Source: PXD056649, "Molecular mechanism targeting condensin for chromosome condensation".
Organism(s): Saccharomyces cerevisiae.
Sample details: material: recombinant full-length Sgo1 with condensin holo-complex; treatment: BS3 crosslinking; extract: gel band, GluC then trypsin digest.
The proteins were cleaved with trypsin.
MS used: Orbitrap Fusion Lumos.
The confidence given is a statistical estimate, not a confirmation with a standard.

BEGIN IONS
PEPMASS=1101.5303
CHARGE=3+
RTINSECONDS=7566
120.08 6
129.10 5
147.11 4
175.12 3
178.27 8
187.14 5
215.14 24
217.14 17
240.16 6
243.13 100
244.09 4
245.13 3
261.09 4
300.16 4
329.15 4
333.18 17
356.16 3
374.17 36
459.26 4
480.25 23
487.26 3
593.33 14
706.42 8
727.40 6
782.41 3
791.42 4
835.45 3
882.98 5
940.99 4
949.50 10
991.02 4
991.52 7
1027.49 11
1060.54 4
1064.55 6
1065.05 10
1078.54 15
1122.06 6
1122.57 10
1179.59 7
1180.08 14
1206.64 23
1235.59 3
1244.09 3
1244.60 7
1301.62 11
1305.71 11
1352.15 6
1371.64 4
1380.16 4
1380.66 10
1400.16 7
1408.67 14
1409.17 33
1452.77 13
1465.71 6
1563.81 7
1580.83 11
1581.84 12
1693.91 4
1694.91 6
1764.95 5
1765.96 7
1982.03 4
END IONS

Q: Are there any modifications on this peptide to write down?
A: Nope.

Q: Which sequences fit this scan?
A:
#1 LEMIGGTNEDDFTDAIQFVKENELLFGEK, probability 99%

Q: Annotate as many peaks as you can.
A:
  147.11 y1
  333.18 y3
  480.25 y4
  593.33 y5
  706.42 y6
  835.45 y7
  949.50 y8
  1078.54 y9
  1206.64 y10
  1305.71 y11
  1452.77 y12
  1580.83 y13
  1693.91 y14
  1764.95 y15
  882.98 y15^2+
  991.02 y17^2+
  1064.55 y18^2+
  1122.06 y19^2+
  1179.59 y20^2+
  1244.09 y21^2+
  1380.16 y24^2+
  1408.67 y25^2+
  243.13 b2
  374.17 b3
  487.26 b4
  129.10 y1-H2O
  1563.81 y13-NH3
  782.41 y13-NH3^2+
  1235.59 y21-NH3^2+
  1371.64 y24-NH3^2+
  1400.16 y25-NH3^2+
  356.16 b3-H2O
  215.14 a2
  459.26 a4
  217.14 internal MI-CO
  244.09 internal NE
  245.13 internal MI
  261.09 internal EM
  300.16 internal DAI
  120.08 immonium F
  991.52 y17^2+ isotope
  1065.05 y18^2+ isotope
  1122.57 y19^2+ isotope
  1180.08 y20^2+ isotope
  1244.60 y21^2+ isotope
  1380.66 y24^2+ isotope
  1409.17 y25^2+ isotope
  1581.84 y13 isotope
  1694.91 y14 isotope
  1765.96 y15 isotope